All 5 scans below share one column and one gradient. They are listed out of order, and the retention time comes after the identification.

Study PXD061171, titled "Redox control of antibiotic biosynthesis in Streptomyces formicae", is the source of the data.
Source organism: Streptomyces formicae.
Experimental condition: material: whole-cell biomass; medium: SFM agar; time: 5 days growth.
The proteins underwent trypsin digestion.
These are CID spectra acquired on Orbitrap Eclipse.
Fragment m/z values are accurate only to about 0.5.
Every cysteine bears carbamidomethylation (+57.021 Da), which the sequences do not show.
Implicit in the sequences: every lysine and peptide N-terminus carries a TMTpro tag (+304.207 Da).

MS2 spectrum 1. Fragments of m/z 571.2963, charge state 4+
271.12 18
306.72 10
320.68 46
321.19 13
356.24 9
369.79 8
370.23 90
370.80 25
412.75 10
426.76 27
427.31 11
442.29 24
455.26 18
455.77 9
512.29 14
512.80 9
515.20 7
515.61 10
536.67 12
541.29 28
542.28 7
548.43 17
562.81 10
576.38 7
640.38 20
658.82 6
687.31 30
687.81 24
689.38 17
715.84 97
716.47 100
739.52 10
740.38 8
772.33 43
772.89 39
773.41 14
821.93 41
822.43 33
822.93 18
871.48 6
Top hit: HVVVIGGGDTGADCVGTAHR
Est. probability: 99%
Annotated peaks:
| m/z | ion |
|---|---|
| 541.29 | y5 |
| 658.82 | y13 2+ |
| 687.31 | y14 2+ |
| 715.84 | y15 2+ |
| 772.33 | y16 2+ |
| 515.20 | y16 3+ |
| 442.29 | b1 |
| 739.52 | b4 |
| 370.23 | b4 2+ |
| 426.76 | b5 2+ |
| 455.26 | b6 2+ |
| 512.29 | b8 2+ |
| 271.12 | y5 2+ or b2 2+ |
| 320.68 | b3 2+ or y6 2+ |
| 640.38 | y6 or b3 |
| 821.93 | y17 2+ or b14 2+ |
| 542.28 | y5 M+1 |
RT: 50.6 min

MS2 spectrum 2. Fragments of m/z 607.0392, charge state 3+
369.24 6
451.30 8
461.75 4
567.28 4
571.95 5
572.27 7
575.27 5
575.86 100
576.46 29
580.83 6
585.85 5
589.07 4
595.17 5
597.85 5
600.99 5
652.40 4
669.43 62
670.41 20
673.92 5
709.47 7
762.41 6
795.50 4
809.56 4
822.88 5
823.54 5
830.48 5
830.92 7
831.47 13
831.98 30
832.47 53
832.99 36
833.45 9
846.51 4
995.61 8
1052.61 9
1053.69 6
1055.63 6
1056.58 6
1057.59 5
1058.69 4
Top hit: KGQLDPVALNR
Est. probability: 99%
Annotated peaks:
| m/z | ion |
|---|---|
| 572.27 | y5 |
| 669.43 | y6 |
| 369.24 | b1 2+ |
| 575.86 | b5 2+ |
| 673.92 | b7 2+ |
| 670.41 | y6 M+1 |
RT: 59.9 min

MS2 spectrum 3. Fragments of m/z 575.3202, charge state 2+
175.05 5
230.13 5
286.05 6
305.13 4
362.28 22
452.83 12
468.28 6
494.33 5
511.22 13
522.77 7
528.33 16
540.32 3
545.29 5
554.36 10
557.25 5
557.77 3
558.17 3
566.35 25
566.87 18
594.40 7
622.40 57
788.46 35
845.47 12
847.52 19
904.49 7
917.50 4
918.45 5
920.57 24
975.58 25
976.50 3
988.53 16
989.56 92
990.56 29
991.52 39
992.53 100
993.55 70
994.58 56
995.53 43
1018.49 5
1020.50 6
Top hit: GPYPQGAR
Est. probability: 99%
Annotated peaks:
| m/z | ion |
|---|---|
| 175.05 | y1 |
| 528.33 | y5 |
| 788.46 | y7 |
| 362.28 | b1 |
| 622.40 | b3 |
| 847.52 | b5 |
| 904.49 | b6 |
| 975.58 | b7 |
| 511.22 | y5-NH3 |
| 594.40 | a3 |
| 566.35 | p-H2O 2+ |
| 976.50 | b7 M+1 |
RT: 38.9 min

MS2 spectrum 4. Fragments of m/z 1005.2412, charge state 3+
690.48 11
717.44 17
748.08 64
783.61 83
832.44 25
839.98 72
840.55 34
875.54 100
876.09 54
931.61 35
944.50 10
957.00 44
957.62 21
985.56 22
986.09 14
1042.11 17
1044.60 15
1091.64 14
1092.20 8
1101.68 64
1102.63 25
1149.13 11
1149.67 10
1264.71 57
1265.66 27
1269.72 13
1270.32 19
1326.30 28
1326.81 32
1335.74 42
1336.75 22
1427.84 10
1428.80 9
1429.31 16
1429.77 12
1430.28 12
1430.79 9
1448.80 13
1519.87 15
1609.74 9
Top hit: DKILTAEDALAYGLVDQIISTR
Est. probability: 99%
Annotated peaks:
| m/z | ion |
|---|---|
| 717.44 | y6 |
| 832.44 | y7 |
| 931.61 | y8 |
| 1044.60 | y9 |
| 1101.68 | y10 |
| 1264.71 | y11 |
| 1335.74 | y12 |
| 1448.80 | y13 |
| 1519.87 | y14 |
| 690.48 | b7 2+ |
| 748.08 | b8 2+ |
| 783.61 | b9 2+ |
| 839.98 | b10 2+ |
| 875.54 | b11 2+ |
| 957.00 | b12 2+ |
| 985.56 | b13 2+ |
| 1042.11 | b14 2+ |
| 1091.64 | b15 2+ |
| 1149.13 | b16 2+ |
| 1269.72 | b18 2+ |
| 1326.30 | b19 2+ |
| 1102.63 | y10 M+1 |
| 1265.66 | y11 M+1 |
| 1336.75 | y12 M+1 |
RT: 107.8 min

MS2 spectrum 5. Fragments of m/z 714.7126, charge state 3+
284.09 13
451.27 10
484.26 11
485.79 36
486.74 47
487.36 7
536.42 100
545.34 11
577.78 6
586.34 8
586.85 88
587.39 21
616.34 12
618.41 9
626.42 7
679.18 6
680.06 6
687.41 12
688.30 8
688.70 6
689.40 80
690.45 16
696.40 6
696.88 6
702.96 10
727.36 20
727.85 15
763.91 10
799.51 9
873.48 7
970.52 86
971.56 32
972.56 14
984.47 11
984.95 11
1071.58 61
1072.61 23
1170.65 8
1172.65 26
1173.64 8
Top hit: GAGGAAPDAVTPWAAEQLR
Est. probability: 99%
Annotated peaks:
| m/z | ion |
|---|---|
| 545.34 | y4 |
| 616.34 | y5 |
| 687.41 | y6 |
| 873.48 | y7 |
| 970.52 | y8 |
| 485.79 | y8 2+ |
| 1170.65 | y10 |
| 679.18 | y12 2+ |
| 727.36 | y13 2+ |
| 618.41 | b5 |
| 689.40 | b6 |
| 451.27 | b8 2+ |
| 486.74 | b9 2+ |
| 1172.65 | b11 |
| 586.85 | b11 2+ |
| 763.91 | b14 2+ |
| 799.51 | b15 2+ |
| 984.47 | b18 2+ |
| 626.42 | b12-H2O 2+ |
| 536.42 | y9 2+ or b10 2+ |
| 1071.58 | y9 or b10 |
| 690.45 | b6 M+1 |
| 971.56 | y8 M+1 |
| 1173.64 | b11 M+1 |
RT: 73.9 min